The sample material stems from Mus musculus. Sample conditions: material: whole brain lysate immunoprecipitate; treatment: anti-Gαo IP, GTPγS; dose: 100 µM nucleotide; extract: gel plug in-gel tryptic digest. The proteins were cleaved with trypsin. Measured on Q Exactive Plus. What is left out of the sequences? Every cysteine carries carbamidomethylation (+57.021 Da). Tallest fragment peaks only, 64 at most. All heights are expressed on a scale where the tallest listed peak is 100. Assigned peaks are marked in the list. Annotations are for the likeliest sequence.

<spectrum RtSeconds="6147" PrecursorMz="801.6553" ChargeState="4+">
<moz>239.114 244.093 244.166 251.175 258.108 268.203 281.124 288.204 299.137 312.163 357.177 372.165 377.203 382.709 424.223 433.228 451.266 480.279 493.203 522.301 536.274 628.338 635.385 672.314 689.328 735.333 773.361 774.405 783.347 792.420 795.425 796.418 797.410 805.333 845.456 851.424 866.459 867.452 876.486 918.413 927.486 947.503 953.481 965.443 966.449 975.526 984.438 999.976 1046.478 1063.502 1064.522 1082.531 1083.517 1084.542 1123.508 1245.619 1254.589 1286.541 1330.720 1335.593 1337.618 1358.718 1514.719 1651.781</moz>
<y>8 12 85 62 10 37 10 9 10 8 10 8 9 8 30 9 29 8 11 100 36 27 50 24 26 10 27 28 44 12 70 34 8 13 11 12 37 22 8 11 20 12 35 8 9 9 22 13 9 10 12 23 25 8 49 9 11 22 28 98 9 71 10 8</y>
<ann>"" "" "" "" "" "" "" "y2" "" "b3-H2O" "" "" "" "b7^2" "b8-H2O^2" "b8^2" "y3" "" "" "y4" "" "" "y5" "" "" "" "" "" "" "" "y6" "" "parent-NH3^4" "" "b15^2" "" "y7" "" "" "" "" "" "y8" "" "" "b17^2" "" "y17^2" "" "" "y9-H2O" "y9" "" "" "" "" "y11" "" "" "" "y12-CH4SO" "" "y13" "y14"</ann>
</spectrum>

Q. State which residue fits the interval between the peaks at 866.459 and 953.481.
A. The gap is 87.022, which matches serine (S), residue mass 87.032.

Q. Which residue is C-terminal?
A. R, that is, arginine.

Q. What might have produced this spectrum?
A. NSKPVHTTILNPHIHLM(ox)GDESACIAYIR (99%)

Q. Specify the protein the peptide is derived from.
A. Calcium/calmodulin-dependent protein kinase type II subunit alpha (Camk2a, P11798), residues 406 to 433.

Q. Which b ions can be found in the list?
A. b7, b8, b15 and b17.